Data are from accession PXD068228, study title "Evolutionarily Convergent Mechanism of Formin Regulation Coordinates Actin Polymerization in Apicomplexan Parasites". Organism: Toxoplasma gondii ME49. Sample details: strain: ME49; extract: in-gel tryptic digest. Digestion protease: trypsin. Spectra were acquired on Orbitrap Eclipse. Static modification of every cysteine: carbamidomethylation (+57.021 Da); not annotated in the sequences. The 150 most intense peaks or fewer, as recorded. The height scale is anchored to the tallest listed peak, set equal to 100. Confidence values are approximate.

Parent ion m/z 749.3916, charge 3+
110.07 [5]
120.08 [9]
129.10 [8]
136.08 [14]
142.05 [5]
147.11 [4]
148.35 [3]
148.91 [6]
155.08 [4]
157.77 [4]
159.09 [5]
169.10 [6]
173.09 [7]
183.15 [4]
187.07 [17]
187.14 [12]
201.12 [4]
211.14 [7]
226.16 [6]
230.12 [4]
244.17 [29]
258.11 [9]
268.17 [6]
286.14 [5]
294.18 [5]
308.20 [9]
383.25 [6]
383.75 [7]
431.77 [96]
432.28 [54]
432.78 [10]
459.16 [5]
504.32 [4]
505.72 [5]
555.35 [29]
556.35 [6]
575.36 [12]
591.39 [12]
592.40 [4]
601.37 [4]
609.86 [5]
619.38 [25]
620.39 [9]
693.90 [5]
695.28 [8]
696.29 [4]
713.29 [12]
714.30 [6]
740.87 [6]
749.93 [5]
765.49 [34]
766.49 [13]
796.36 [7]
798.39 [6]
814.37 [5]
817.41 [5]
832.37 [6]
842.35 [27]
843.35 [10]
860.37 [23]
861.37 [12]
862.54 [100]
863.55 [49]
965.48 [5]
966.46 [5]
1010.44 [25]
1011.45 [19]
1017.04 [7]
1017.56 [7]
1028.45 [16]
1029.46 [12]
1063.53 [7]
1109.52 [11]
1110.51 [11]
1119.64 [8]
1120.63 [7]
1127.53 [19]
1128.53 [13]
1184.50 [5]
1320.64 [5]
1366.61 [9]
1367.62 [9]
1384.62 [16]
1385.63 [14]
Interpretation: EAEM[Oxidation]VHFPAVEGAPPLPTIPK
Confidence: 90%
Modified residues: oxidation on M4; Chemical formula: C103H160N24O30S; Monoisotopic mass: 2245.1453 Da; Precursor error: +3.4 ppm; Share of listed intensity explained: 78%; Backbone bonds with an ion: 9 of 20; Protein: Alveolin domain containing intermediate filament IMC1 (ALV1, A0A125YFV7); Protein's organism: Toxoplasma gondii; Neutral mass: 2245.153 Da; Order not fixed by the main ion series: E1-H6, P8-A9, E11-A13, P15-L16, P17-I19
Fragment annotation: 147.11 y1; 244.17 y2; 555.35 y5; 765.49 y7; 383.25 y7²⁺; 862.54 y8; 431.77 y8²⁺; 1119.64 y11; 609.86 y12²⁺; 693.90 y14²⁺; 713.29 b6; 860.37 b7; 1028.45 b9; 1127.53 b10; 1384.62 b13; 129.10 y1-H2O; 226.16 y2-H2O; 459.16 b4-H2O; 695.28 b6-H2O; 796.36 b7-CH4SO; 842.35 b7-H2O; 1010.44 b9-H2O; 505.72 b9-H2O²⁺; 1063.53 b10-CH4SO; 1366.61 b13-H2O; 173.09 a2; 832.37 a7; 169.10 internal PA; 183.15 internal PL-CO; 187.07 internal EG; 211.14 internal PL; 258.11 internal EGA; 268.17 internal PAV; 286.14 internal VEG; 308.20 internal PPL; 619.38 internal PPLPTI; 110.07 immonium H; 120.08 immonium F; 432.28 y8²⁺+i; 432.78 y8²⁺+2i; 556.35 y5+i; 620.39 internal PPLPTI+i; 696.29 b6-H2O+i; 714.30 b6+i; 766.49 y7+i; 861.37 b7+i; 863.55 y8+i; 1029.46 b9+i; 1128.53 b10+i; 1367.62 b13-H2O+i; 1385.63 b13+i